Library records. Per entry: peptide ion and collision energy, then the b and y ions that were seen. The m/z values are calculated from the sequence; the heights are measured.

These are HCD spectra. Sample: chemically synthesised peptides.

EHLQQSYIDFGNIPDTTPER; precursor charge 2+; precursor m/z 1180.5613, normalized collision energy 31
175.119	10	y1
267.109	52	b2
380.193	45	b3
401.214	27	y3
502.262	11	y4
508.251	19	b4
603.310	38	y5
636.310	17	b5
718.337	3	y6
723.342	8	b6
815.389	100	y7
886.405	11	b7
928.473	10	y8
999.489	13	b8
1042.516	9	y9
1099.538	22	y10
1114.516	10	b9
1116.040	2	y19^2
1246.606	31	y11
1261.585	7	b10
1361.633	30	y12
1432.649	2	b12
1474.717	14	y13
1545.733	9	b13
1637.781	6	y14
1724.813	8	y15

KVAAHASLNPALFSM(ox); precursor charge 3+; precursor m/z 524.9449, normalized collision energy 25
166.053	54	y1
228.171	1	b2
253.085	86	y2
254.156	2	b5^2
289.674	1	b6^2
299.208	1	b3
333.190	2	b7^2
370.245	1	b4
389.732	2	b8^2
400.154	26	y3
446.754	17	b9^2
495.280	12	b10^2
507.304	1	b5
530.799	87	b11^2
578.341	4	b6
584.275	1	y5
587.341	100	b12^2
660.875	39	b13^2
681.328	5	y6
704.391	16	b14^2
778.457	1	b8
795.371	1	y7
892.500	5	b9
1060.590	3	b11
1173.674	2	b12

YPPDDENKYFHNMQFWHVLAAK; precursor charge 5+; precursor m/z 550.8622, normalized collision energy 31
147.113	100	y1
218.150	35	y2
261.123	54	b2
289.187	23	y3
319.703	33	y6^2
402.271	68	y4
486.277	9	y8^2
501.340	54	y5
543.610	16	y13^3
550.306	31	y9^2
588.230	14	b5
597.964	32	y14^3
615.826	18	y10^2
638.398	73	y6
672.848	20	y11^2
741.377	30	y12^2
760.034	20	y18^3
798.376	46	y19^3
824.478	21	y7
971.546	24	y8

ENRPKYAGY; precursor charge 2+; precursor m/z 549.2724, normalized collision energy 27
182.081	67	y1
239.103	94	y2
244.093	4	b2
310.140	40	y3
394.706	22	b6^2
400.194	57	b3
427.730	6	y7^2
430.225	80	b7^2
458.735	59	b8^2
473.203	20	y4
484.751	100	y8^2
497.247	3	b4
601.298	3	y5
625.342	62	b5
698.351	37	y6
788.405	66	b6
854.452	8	y7
859.442	52	b7
916.464	19	b8

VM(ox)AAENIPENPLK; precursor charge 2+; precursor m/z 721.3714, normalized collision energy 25
147.113	4	y1
247.111	46	b2
260.197	1	y2
318.148	30	b3
349.198	1	y6^2
357.250	18	y3
389.185	18	b4
471.293	7	y4
518.228	8	b5
527.282	1	y9^2
562.801	1	y10^2
598.320	2	y11^2
600.335	2	y5
632.271	8	b6
671.837	11	y12^2
697.388	100	y6
745.355	29	b7
810.472	9	y7
842.408	1	b8
924.515	15	y8
971.450	1	b9
1053.557	17	y9
1085.493	2	b10
1124.595	12	y10
1182.546	1	b11
1195.632	35	y11
1295.630	1	b12
1342.667	1	y12

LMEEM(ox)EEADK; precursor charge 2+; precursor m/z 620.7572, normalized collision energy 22
147.113	6	y1
245.132	51	b2
262.140	8	y2
333.177	9	y3
369.652	1	y6^2
374.174	12	b3
462.219	7	y4
498.695	15	y8^2
503.217	4	b4
564.215	37	y9^2
591.262	8	y5
650.252	3	b5
738.297	11	y6
779.295	2	b6
867.340	26	y7
908.338	3	b7
979.375	6	b8
996.383	100	y8
1094.402	5	b9
1127.423	17	y9

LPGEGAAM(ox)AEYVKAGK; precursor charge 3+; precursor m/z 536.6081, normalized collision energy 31
147.113	49	y1
204.134	18	y2
211.144	69	b2
268.166	16	b3
275.171	28	y3
333.203	16	y6^2
397.208	10	b4
403.266	41	y4
433.243	15	y8^2
502.335	40	y5
506.760	13	y9^2
525.267	12	b6
542.279	20	y10^2
577.797	13	y11^2
596.304	60	b7
606.308	33	y12^2
665.398	100	y6
667.326	28	b13^2
670.829	31	y13^2
699.340	85	y14^2
743.339	27	b8
747.867	69	y15^2
794.441	35	y7
814.376	20	b9
865.478	34	y8

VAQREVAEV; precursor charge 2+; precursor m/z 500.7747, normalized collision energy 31
118.086	40	y1
171.113	17	b2
247.129	8	y2
292.661	6	b5^2
299.171	1	b3
318.166	5	y3
342.195	8	b6^2
377.714	5	b7^2
442.235	4	b8^2
455.272	7	b4
584.315	31	b5
683.383	46	b6
702.378	7	y6
754.421	100	b7
830.437	26	y7
883.463	92	b8
901.474	22	y8

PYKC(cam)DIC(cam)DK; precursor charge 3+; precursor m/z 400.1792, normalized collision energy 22
147.113	10	y1
261.123	5	b2
262.140	4	y2
268.131	2	y4^2
275.128	4	b4^2
332.642	27	b5^2
389.184	8	b6^2
405.660	3	y6^2
422.170	31	y3
469.199	3	b7^2
469.707	26	y7^2
526.712	26	b8^2
535.254	17	y4
549.249	2	b4
551.239	100	y8^2
650.281	8	y5
664.276	7	b5
777.360	3	b6
810.312	17	y6
938.407	1	y7

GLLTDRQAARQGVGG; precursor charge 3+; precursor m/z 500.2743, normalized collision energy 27
133.061	8	y2
171.113	11	b2
232.129	1	y3
284.197	2	b3
385.245	1	b4
392.719	1	b7^2
417.209	1	y5
428.238	1	b8^2
500.271	7	b5
500.276	7	y10^2
541.807	1	b10^2
557.789	9	y11^2
573.310	1	y6
605.836	1	b11^2
608.313	57	y12^2
634.347	6	b12^2
644.347	2	y7
664.855	100	y13^2
683.881	16	b13^2
712.392	3	b14^2
715.385	1	y8
721.397	1	y14^2
843.443	1	y9

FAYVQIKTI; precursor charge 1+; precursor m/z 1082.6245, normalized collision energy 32
219.113	22	b2
233.150	3	y2
361.245	26	y3
382.176	100	b3
474.329	11	y4
481.245	49	b4
602.387	11	y5
609.303	46	b5
701.456	4	y6
722.387	22	b6
850.482	3	b7
864.519	3	y7
951.530	26	b8

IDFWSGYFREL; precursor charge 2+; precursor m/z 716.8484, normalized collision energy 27
132.102	1	y1
229.118	23	b2
261.145	1	y2
376.187	26	b3
417.246	6	y3
529.259	4	y8^2
562.266	7	b4
564.314	15	y4
586.780	1	b9^2
602.793	6	y9^2
649.298	5	b5
651.301	2	b10^2
706.320	1	b6
727.377	9	y5
784.399	46	y6
869.383	1	b7
871.431	100	y7
1016.451	1	b8
1057.510	41	y8
1172.552	2	b9
1204.579	16	y9
1301.595	1	b10
1319.605	13	y10